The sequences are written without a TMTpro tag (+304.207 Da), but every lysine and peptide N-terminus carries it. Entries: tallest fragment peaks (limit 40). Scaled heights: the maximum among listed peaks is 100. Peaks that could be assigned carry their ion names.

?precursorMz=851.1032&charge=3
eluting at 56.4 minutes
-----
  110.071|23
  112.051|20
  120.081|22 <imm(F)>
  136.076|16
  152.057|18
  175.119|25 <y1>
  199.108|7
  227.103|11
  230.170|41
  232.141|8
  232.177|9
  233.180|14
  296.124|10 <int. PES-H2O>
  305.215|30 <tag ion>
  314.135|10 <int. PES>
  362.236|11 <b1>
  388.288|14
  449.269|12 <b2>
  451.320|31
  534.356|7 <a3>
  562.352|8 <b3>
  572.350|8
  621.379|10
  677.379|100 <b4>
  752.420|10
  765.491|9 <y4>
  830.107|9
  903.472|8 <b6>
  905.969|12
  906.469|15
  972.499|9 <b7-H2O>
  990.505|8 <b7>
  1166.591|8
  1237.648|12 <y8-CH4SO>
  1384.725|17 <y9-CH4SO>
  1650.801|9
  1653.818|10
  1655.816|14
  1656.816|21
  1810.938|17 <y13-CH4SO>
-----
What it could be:
#1 GSLDPESIFEM(+15.99)METGKR | 55%
#2 GSLDPESIFEMM(+15.99)ETGKR | 45%
The peaks do not settle the modification site.
Neutral mass: 2550.288 Da

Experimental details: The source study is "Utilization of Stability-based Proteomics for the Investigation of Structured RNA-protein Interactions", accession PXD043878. The sample was prepared from Homo sapiens. Conditions of this sample: strain: LNCaP; material: nuclear lysate. Digestion of the proteins employed trypsin. The fragmentation method was HCD, and the measurements were made on Orbitrap Exploris 480.